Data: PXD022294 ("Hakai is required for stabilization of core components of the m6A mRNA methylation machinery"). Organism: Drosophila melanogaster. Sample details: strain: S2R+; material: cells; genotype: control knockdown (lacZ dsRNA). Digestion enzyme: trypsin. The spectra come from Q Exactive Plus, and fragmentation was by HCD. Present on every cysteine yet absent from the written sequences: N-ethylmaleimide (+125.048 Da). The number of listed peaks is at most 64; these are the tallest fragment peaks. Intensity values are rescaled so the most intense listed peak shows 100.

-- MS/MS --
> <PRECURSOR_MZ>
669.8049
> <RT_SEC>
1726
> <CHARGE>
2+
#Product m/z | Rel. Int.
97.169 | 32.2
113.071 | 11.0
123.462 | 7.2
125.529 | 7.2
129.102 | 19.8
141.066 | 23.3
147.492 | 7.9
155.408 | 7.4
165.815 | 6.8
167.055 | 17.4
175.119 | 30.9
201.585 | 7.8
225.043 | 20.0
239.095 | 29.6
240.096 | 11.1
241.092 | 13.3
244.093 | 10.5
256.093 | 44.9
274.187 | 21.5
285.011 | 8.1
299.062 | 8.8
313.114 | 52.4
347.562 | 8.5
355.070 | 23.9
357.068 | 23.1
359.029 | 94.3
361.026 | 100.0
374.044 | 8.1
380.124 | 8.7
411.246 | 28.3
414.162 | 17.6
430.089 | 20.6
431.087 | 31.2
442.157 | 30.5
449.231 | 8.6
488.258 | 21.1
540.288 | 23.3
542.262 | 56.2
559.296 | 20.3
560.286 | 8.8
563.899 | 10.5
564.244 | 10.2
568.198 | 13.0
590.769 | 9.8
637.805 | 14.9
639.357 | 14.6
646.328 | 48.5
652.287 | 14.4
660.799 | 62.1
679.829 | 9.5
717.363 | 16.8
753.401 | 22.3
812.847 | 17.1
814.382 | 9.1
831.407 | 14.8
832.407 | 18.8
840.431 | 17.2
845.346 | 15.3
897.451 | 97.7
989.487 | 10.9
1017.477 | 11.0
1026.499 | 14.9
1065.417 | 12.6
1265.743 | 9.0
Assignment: (+26)-GGDGEGSNVEHVR (fairly high)
Calculated mass: 1337.5960 Da | Share of listed intensity explained: 44% | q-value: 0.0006 | Residues whose order the peaks leave open: G1-G2
Explained peaks: 113.071 a2+, 141.066 b2+, 175.119 y1+, 244.093 int(GEG), 256.093 b3+, 274.187 y2+, 313.114 b4+, 411.246 y3+, 414.162 a5+, 442.157 b5+, 449.231 y8++, 540.288 y4+, 542.262 y10++, 568.198 b7-H2O+, 590.769 y11-H2O++, 639.357 y5+, 660.799 precursor-H2O++, 753.401 y6+, 840.431 y7+, 897.451 y8+, 1026.499 y9+, 1065.417 b11+